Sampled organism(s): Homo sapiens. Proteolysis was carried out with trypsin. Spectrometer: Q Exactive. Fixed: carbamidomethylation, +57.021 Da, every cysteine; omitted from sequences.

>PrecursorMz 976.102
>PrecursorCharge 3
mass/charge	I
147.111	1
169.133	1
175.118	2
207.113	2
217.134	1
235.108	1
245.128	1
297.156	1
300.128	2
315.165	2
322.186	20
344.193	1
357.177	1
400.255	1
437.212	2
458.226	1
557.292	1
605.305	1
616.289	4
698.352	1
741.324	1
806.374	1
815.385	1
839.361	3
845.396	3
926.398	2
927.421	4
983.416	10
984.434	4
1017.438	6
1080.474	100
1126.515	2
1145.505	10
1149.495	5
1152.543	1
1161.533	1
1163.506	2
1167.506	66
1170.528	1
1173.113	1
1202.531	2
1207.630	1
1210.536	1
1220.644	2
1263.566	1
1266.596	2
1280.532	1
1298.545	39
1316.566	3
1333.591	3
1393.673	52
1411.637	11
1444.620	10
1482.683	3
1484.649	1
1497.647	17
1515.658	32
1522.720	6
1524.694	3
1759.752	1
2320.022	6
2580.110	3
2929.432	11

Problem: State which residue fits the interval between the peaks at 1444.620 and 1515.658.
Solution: The difference is 71.038, which corresponds to alanine (A), residue mass 71.037.

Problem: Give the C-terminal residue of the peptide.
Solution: R, arginine.

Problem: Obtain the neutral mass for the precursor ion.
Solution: The m/z less the proton mass (1.00728), all multiplied by 3, is 2925.284 Da.

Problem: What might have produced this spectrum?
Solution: SFLMHTGAGDQGGGQALMSPGSCLEDFR
ID confidence: 99%

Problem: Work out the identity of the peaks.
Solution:
175.12,y1
207.11,a2
235.11,b2
300.13,int QGGG
322.19,y2
437.21,y3
616.29,b5
839.36,y6
845.40,b8
926.40,y7
983.42,y8
1017.44,b10
1080.47,y9
1145.51,b11
1149.50,y10-18
1167.51,y10
1202.53,b12
1280.53,y11-18
1298.55,y11
1316.57,b14
1411.64,y12
1444.62,b15
1482.68,y13
1497.65,b16-18
1515.66,b16

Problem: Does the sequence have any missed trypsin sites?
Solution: Missed cleavages: none.